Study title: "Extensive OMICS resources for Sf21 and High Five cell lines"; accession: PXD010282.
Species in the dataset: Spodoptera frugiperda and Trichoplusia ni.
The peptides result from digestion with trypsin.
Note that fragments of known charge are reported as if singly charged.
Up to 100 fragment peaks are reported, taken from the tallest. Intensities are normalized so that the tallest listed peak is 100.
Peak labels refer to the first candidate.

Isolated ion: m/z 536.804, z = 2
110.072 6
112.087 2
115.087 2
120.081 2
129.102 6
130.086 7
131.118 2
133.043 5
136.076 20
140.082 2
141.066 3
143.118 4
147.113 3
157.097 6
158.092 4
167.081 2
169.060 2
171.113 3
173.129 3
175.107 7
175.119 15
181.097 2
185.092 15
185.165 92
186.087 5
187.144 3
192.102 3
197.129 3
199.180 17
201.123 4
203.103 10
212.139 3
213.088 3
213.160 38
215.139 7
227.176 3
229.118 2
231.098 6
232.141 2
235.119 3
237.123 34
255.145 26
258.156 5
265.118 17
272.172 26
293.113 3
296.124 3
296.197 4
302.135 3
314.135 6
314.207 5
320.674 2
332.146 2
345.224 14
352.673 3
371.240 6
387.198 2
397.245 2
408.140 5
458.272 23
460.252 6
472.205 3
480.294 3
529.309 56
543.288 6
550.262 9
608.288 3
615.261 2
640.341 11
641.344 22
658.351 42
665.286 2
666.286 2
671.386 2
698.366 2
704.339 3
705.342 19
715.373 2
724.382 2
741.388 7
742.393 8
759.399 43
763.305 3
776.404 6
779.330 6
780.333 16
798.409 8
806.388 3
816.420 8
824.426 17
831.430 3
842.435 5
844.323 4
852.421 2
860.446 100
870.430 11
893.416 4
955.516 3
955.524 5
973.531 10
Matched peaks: 860.45 y8; 185.17 a2; 529.31 y5; 759.40 y7; 658.35 y6; 213.16 b2; 255.15 y2-NH3; 272.17 y2; 458.27 y4; 175.12 y1; 185.09 internal TT-H2O; 640.34 y6-H2O; 203.10 internal TT; 973.53 y9; 175.11 internal TT-CO; 741.39 y7-H2O; 215.14 internal LT; 231.10 internal TE; 314.14 internal TTE-H2O; 371.24 y3; 842.44 y8-H2O; 955.52 y9-H2O; 314.21 b3; 296.20 b3-H2O; 158.09 y1-NH3; 187.14 internal LT-CO; 197.13 internal VP; 302.14 internal TEA; 213.09 internal TE-H2O; 320.67 y6-H2O++; 112.09 immonium R-NH3; 397.25 b4-H2O; 332.15 internal TTE
Peptide call: VLTTEASVPR
How sure: 0.99
PTMs: none
Calculated monoisotopic mass: 1071.5924 Da
Explained intensity: 60%
Bonds covered: 9 of 9
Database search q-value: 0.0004
Precursor neutral mass: 1071.593 Da
Order taken from the database: none